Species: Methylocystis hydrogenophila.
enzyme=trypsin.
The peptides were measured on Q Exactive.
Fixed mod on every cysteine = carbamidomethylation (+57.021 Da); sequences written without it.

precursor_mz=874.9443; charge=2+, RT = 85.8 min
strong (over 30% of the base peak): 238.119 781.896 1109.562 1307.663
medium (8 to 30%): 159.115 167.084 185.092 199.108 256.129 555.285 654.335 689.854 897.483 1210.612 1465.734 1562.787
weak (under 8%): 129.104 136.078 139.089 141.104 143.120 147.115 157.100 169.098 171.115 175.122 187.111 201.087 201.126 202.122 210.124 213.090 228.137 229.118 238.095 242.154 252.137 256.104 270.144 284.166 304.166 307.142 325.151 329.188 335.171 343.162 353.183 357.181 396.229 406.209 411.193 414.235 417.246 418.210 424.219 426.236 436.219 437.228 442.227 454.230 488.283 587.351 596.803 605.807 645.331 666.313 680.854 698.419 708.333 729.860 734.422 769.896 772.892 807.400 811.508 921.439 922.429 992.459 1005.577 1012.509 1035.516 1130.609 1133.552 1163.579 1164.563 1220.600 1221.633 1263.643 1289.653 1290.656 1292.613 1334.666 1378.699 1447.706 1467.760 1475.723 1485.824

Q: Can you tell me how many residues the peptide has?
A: Number of residues: 16.

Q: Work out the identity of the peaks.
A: 1307.663 -> y11; 238.119 -> int. PSA-H2O; 1109.562 -> y9; 781.896 -> y14++; 256.129 -> int. PSA; 555.285 -> y9++; 654.335 -> y11++; 689.854 -> y12++; 185.092 -> int. PS; 897.483 -> y7; 159.115 -> a2; 199.108 -> int. PT; 1465.734 -> y13; 1562.787 -> y14; 1210.612 -> y10; 1378.699 -> y12; 424.219 -> b5-H2O; 454.230 -> int. PSAPT; 175.122 -> y1; 772.892 -> y14-H2O++; 488.283 -> y4; 734.422 -> y6; 187.111 -> b2; 605.807 -> y10++; 587.351 -> y5; 353.183 -> b4-H2O; 645.331 -> y11-H2O++; 1012.509 -> y8; 442.227 -> b5; 270.144 -> int. APT; 1290.656 -> y11-H2O M+1; 414.235 -> a5; 1289.653 -> y11-H2O; 417.246 -> y3; 169.098 -> b2-H2O; 596.803 -> y10-H2O++; 136.078 -> imm(Y); 680.854 -> y12-H2O++

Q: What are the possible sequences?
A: SVPSAPTPDYFVALER
Confidence: very strong, 99%
Other candidates: none